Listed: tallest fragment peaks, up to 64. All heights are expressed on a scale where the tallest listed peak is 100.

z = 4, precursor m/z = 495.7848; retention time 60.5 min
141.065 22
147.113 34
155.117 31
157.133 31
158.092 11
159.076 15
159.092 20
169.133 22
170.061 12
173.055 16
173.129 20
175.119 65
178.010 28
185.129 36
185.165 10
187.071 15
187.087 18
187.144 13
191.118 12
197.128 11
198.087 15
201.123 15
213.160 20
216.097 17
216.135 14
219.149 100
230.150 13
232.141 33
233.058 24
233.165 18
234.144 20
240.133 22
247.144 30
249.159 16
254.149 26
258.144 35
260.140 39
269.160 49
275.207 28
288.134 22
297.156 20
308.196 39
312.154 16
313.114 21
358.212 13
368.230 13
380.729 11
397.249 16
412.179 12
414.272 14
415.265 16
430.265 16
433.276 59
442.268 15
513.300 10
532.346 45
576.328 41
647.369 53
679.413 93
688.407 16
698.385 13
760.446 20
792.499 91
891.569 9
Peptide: FVKELAADGGTVLFVGTKK (prob. 99%)
Molecular formula: C92H150N22O26
Calculated mass: 1979.1092 Da
Error: +0.5 ppm
Backbone bonds with an ion: 9 of 18
Protein: Small ribosomal subunit protein uS2 (rpsB, A0A0B6ARJ5)
Residues: 56-74
Observed mass: 1979.110 Da
Fragment assignments:
219.149	a2
679.413	y6
792.499	y7
433.276	y4
532.346	y5
258.144	internal GTV
147.113	y1
247.144	b2
275.207	y2
240.133	internal GTV-H2O
216.097	internal GGT
415.265	y4-H2O
688.407	b6
442.268	internal KELA
198.087	internal GGT-H2O
358.212	b3-NH3
891.569	y8

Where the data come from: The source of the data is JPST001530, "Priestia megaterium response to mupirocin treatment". Sample: Priestia megaterium NBRC 15308 = ATCC 14581. The sample: strain: NBRC 15308 (ATCC 14581). Proteolytic enzyme: trypsin. What were the spectra measured on? Q Exactive.